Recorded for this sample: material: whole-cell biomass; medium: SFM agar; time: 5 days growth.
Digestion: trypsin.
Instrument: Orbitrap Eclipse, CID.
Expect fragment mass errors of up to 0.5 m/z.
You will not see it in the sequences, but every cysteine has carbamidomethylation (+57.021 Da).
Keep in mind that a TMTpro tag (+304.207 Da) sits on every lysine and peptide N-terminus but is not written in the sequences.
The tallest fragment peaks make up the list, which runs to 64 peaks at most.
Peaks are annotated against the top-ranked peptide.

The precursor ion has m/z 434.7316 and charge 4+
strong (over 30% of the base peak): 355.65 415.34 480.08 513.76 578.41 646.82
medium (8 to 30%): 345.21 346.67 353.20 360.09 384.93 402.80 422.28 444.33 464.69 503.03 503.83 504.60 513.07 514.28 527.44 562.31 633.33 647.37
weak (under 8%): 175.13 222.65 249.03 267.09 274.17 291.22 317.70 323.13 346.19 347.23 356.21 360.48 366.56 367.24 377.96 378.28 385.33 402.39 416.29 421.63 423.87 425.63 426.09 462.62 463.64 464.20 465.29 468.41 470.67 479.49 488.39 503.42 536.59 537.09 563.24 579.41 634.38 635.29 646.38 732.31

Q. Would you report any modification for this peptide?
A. Nope.

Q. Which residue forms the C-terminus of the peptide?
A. The residue is arginine (R).

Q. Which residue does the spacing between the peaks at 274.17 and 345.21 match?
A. The distance between the peaks is 71.04, which fits the residue mass of alanine (A), 71.04.

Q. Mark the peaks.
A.
175.13  y1
274.17  y2
345.21  y3
346.67  y6-H2O 2+
355.65  y6 2+
444.33  y4
464.69  b9 3+
468.41  b1
513.76  b6 2+
578.41  b7 2+
646.82  b8 2+

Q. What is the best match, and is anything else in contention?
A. YASERDEHVAVR
Match confidence: confident